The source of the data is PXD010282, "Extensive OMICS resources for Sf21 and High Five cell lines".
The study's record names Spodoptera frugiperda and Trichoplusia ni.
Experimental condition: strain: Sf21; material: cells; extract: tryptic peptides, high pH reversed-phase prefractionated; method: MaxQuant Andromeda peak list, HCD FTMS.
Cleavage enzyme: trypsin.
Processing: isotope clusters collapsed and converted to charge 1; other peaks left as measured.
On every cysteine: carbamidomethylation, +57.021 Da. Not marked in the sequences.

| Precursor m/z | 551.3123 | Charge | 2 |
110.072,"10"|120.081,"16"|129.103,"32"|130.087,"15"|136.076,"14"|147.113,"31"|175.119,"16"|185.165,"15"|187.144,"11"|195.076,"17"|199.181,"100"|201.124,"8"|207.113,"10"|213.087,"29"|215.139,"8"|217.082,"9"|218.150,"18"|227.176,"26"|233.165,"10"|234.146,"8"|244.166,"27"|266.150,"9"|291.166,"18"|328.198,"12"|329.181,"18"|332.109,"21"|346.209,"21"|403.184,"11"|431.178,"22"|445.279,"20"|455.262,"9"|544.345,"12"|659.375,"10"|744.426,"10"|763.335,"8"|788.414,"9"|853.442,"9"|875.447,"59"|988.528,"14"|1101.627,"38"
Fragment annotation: y(1) +K at 147.113, y(2) +A at 218.150, y(3) +Q at 346.209, y(4) +V at 445.279, y(5) +V at 544.345, y(6) +D at 659.375, y(7) +E at 788.414, y(8) +S at 875.447, y(9) +L at 988.528, b(2) +IL at 227.176, y(1)-18 at 129.103, y(1)-17 at 130.087, y(2)-17 at 201.124, y(3)-18 at 328.198, y(3)-17 at 329.181, a(2) at 199.181, int SE at 217.082, int SED at 332.109, int SEDV at 431.178
Best hit: ILSEDVVQAK (0.99)
Modified residues: none; Monoisotopic mass: 1100.6077 Da; Matched intensity: 60%; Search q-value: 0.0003; Species: Spodoptera frugiperda; Order not shown by the fragments: none